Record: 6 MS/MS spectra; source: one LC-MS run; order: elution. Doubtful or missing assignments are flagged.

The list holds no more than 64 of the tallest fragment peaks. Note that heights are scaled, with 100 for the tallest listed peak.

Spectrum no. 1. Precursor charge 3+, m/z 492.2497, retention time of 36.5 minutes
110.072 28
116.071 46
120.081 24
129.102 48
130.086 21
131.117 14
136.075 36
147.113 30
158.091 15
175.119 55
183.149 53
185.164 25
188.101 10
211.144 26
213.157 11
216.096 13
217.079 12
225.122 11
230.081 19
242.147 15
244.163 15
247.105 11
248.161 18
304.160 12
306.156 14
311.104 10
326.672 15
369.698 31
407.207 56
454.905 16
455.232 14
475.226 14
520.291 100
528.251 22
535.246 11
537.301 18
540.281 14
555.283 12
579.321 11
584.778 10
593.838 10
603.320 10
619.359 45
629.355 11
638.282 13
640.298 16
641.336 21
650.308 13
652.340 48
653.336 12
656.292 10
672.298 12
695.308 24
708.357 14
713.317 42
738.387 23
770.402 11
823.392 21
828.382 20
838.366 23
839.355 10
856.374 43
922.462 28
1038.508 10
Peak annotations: y(1) +R at 175.119 | y(2) +M at 306.156 | y(3) +T at 407.207 | y(4) +L at 520.291 | y(5) +V at 619.359 | b(6) at 656.292 | b(7) +G at 713.317 | b(8) +E(me) at 856.374 | y(1)-17 at 158.091 | b(6)-18 at 638.282 | b(7)-18 at 695.308 | b(8)-18 at 838.366 | b(8)-17 at 839.355 | a(8) at 828.382
Best hit: EARPSDGE(me)VLTMR
P(correct): 90%
Elemental formula: C60H103N19O22S | Theoretical neutral mass: 1473.7246 Da | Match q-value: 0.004

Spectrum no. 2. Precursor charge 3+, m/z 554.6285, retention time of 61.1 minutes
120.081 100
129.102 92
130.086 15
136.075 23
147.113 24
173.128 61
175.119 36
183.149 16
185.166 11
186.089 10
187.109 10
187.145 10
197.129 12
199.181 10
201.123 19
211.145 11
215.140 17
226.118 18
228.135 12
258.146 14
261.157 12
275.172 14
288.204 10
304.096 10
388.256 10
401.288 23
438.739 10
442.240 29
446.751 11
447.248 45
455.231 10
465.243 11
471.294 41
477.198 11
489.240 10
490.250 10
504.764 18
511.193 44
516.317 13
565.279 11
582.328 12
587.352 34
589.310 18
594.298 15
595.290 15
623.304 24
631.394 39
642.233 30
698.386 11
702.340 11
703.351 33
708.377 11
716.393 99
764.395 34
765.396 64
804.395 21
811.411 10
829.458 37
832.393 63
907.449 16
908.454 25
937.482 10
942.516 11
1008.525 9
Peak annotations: y(1) +R at 175.119 | y(2) +L at 288.204 | y(3) +I at 401.288 | y(4) +D at 516.317 | y(5) +A at 587.352 | y(6) +E at 716.393 | b(4) at 442.240 | b(5) +F at 589.310 | b(6) +N at 703.351 | b(7) +E at 832.393 | y(6)-18 at 698.386 | a(7) at 804.395 | imm F at 120.081
Best hit: RGVEFNEIEADILR with an M+1 precursor
P(correct): 99%
Elemental formula: C72H117N21O24 | Theoretical neutral mass: 1659.8580 Da | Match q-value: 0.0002

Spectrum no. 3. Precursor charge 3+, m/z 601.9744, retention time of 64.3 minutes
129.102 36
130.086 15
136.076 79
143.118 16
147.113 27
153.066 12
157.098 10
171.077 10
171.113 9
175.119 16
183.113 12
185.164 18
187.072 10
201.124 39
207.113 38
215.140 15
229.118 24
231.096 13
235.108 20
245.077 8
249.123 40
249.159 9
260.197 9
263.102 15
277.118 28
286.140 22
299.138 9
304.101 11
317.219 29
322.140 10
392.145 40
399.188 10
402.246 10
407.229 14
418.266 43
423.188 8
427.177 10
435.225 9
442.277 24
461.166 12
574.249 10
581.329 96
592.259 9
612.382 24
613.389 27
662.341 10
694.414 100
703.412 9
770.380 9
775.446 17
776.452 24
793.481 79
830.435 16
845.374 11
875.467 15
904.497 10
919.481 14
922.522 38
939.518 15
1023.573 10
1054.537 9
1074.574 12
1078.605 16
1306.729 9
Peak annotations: y(1) +K at 147.113 | y(2) +I at 260.197 | y(3) +G at 317.219 | y(4) +T at 418.266 | y(5) +Y at 581.329 | y(6) +L at 694.414 | y(7) +V at 793.481 | y(8) +E at 922.522 | y(9) +T at 1023.573 | b(2) +FE at 277.118 | b(3) +D at 392.145 | b(5) +LS at 592.259 | y(1)-18 at 129.102 | y(1)-17 at 130.086 | y(4)-17(2+) at 201.124 | y(7)-17 at 776.452 | b(5)-18 at 574.249 | a(2) at 249.123 | int(GI-28) at 143.118 | int(GI) at 171.113 | int(DL) at 229.118 | int(TE) at 231.096 | int(ED) at 245.077 | int(YTG) at 322.140 | int(LYTG) at 435.225 | imm Y at 136.076
Best hit: FEDLSTSTEVLYTGIK with an M+1 precursor
P(correct): 99%
Elemental formula: C81H127N17O29 | Theoretical neutral mass: 1801.8986 Da | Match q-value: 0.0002

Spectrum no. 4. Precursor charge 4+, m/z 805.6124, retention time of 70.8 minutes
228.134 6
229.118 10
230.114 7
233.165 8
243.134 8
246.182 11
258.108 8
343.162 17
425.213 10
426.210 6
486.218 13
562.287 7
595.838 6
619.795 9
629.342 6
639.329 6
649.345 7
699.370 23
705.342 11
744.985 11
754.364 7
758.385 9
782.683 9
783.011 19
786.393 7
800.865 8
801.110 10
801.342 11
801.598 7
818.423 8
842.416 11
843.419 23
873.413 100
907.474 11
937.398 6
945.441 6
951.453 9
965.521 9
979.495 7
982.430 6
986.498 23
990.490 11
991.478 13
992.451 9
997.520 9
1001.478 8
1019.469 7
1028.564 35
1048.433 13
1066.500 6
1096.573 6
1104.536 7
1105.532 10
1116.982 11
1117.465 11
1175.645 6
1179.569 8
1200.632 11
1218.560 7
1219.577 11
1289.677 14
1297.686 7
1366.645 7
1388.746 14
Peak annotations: -
Best hit: unknown

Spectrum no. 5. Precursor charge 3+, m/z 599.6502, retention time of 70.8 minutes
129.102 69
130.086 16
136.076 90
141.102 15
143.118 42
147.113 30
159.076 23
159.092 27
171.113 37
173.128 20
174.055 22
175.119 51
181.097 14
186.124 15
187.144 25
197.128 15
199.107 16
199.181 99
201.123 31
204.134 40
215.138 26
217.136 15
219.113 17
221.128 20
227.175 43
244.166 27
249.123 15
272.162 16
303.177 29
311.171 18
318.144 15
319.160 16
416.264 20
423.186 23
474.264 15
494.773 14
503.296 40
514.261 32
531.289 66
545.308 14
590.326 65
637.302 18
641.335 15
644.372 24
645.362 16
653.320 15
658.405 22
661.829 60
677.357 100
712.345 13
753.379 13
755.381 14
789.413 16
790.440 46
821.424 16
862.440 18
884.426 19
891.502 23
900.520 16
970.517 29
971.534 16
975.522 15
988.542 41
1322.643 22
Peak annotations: y(1) +K at 147.113 | y(2) +G at 204.134 | y(3) +N(deam) at 319.160 | y(6) +HWL at 755.381 | y(7) +E at 884.426 | y(11) at 1322.643 | y(11)(2+) at 661.829 | y(12)(2+) +T at 712.345 | b(2) +II at 227.175 | y(1)-18 at 129.102 | y(1)-17 at 130.086 | y(2)-18 at 186.124 | y(11)-17(2+) at 653.320 | a(2) at 199.181 | imm W at 159.092
Best hit: IIFTPNQVEHWLN(deam)GK
P(correct): 99%
Elemental formula: C84H125N21O23 | Theoretical neutral mass: 1795.9257 Da | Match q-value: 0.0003

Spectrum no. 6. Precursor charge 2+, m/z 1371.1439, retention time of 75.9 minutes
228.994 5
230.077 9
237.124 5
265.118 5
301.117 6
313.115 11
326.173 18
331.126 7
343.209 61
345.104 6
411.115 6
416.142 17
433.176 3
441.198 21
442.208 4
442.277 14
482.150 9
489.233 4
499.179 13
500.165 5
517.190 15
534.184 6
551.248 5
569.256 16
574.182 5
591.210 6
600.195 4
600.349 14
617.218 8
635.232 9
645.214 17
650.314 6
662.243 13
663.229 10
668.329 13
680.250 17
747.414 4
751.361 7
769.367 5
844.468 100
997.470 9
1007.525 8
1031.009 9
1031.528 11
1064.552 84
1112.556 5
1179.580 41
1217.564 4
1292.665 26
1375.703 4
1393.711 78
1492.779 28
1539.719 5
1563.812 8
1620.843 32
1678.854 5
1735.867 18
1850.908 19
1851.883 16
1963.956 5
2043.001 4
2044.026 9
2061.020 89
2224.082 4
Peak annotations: y(3) +PAR at 343.209 | y(4) +V at 442.277 | y(6) +GT at 600.349 | y(7) +F at 747.414 | y(8) +P at 844.468 | y(9) +Y at 1007.525 | y(10) +G at 1064.552 | y(11) +D at 1179.580 | y(12) +L at 1292.665 | y(13) +T at 1393.711 | y(14) +V at 1492.779 | y(15) +A at 1563.812 | y(16) +G at 1620.843 | y(17) +D at 1735.867 | y(18) +D at 1850.908 | y(19) +L at 1963.956 | y(20) +P at 2061.020 | y(20)(2+) at 1031.009 | y(21) +Y at 2224.082 | y(21)(2+) at 1112.556 | b(3) +ADN at 301.117 | b(4) +D at 416.142 | b(5) +T at 517.190 | b(6) +Y at 680.250 | y(13)-18 at 1375.703 | y(20)-18 at 2043.001 | y(20)-17 at 2044.026 | b(5)-18 at 499.179 | b(5)-17 at 500.165 | b(6)-18 at 662.243 | b(6)-17 at 663.229 | int(DN) at 230.077 | int(TY-28) at 237.124 | int(TY) at 265.118 | int(NDT-18) at 313.115 | int(PLD) at 326.173 | int(NDT) at 331.126 | int(DND) at 345.104 | int(PLDD) at 441.198 | int(YPLD) at 489.233 | int(PLDDGA) at 569.256
Best hit: ADNDTYPLDDGAVTLDGYPFGTVPAR with an M+1 precursor
P(correct): 99%
Elemental formula: C121H178N30O43 | Theoretical neutral mass: 2739.2664 Da | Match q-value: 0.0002

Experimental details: Source organism: Maribacter sp. MAR_2009_72. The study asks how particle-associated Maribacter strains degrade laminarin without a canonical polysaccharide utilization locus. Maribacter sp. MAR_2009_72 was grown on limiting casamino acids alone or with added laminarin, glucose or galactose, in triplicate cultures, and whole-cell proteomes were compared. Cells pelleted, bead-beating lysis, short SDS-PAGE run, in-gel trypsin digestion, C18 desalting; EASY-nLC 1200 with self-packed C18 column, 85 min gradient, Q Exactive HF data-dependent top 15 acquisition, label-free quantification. Recorded for this sample: strain: MAR_2009_72 (DSM 29384); material: cells; medium: HaHa_100V with 0.3 g/L casamino acids; treatment: galactose; dose: 2 g/L; time: harvest at OD600 0.25. The protease used was trypsin. MS2 spectra: HCD, acquired on Q Exactive HF.